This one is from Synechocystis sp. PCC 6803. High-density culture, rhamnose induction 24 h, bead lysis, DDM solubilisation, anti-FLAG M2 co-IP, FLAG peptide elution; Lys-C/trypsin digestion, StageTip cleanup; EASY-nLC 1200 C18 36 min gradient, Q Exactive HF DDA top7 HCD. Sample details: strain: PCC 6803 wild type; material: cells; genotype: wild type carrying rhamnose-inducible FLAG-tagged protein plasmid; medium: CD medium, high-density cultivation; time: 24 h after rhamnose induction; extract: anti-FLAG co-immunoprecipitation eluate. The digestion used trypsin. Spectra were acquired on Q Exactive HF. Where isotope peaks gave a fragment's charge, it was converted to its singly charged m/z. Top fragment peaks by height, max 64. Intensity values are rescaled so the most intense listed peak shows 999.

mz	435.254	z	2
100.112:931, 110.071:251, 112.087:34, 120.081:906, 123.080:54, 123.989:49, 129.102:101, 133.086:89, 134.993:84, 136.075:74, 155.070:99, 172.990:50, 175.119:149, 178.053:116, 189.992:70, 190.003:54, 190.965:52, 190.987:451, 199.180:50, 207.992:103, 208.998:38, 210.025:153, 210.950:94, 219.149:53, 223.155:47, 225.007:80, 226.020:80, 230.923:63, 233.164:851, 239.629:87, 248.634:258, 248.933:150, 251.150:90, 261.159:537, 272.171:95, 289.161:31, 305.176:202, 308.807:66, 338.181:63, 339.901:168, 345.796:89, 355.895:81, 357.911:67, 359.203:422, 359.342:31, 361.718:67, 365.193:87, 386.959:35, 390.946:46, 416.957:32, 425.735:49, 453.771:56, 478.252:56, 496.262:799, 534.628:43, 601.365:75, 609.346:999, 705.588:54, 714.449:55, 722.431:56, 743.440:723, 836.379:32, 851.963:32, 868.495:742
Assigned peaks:
* 175.119 = y1+
* 272.171 = y2+
* 359.203 = y3+
* 496.262 = y4+
* 248.634 = y4++
* 609.346 = y5+
* 305.176 = y5++
* 722.431 = y6+
* 361.718 = y6++
* 261.159 = b2+
* 478.252 = y4-H2O+
* 239.629 = y4-H2O++
* 233.164 = a2+
* 223.155 = int LH-CO
* 251.150 = int LH
* 338.181 = int LHS
* 110.071 = Imm-H
* 112.087 = Imm-R-NH3
* 120.081 = Imm-F
Match: FLLHSPR (99%)
Elemental formula: C41H64N12O9
Matched intensity: 51%
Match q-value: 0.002
Source protein: Large ribosomal subunit protein bL19 (rplS, P36239)
Position in protein: 78-84
Cleavage: one end was not made by the enzyme